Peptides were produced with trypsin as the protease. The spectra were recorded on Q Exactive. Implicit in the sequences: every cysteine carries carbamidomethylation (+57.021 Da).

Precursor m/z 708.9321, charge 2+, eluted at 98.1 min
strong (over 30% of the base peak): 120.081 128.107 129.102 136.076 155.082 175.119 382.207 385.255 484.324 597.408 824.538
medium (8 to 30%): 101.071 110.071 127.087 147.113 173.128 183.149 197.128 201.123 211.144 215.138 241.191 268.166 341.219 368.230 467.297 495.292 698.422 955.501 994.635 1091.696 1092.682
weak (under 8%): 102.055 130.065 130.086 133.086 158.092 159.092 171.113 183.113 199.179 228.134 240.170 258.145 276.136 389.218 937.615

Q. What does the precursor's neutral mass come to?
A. Neutral mass: 1415.850 Da; formula: (m/z − 1.00728) × 2.

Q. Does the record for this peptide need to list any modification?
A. The answer is yes: cyclisation to pyroglutamate on the N-terminus.

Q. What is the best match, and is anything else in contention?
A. (-17.03)-QLTPGLNLLVPLR [firm, 99%]

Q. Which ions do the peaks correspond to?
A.
m/z 101.071: imm(Q)
m/z 158.092: y1-NH3
m/z 175.119: y1
m/z 197.128: a2
m/z 268.166: int(PGL)
m/z 341.219: int(LNL)
m/z 368.230: y3-NH3
m/z 382.207: int(PGLN)
m/z 385.255: y3
m/z 467.297: y4-NH3
m/z 484.324: y4
m/z 495.292: int(PGLNL)
m/z 597.408: y5
m/z 824.538: y7
m/z 937.615: y8
m/z 994.635: y9
m/z 1091.696: y10

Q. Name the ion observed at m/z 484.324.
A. m/z 484.324 = y4; the last 4 residues (VPLR), charge 1+.

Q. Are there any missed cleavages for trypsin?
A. No missed cleavages.

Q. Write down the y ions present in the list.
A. y1, y3, y4, y5, y7, y8, y9 and y10.

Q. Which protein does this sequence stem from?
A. Protein LYK5 (LYK5, O22808), residues 166 to 178; it is shared, with other genes numbering 1.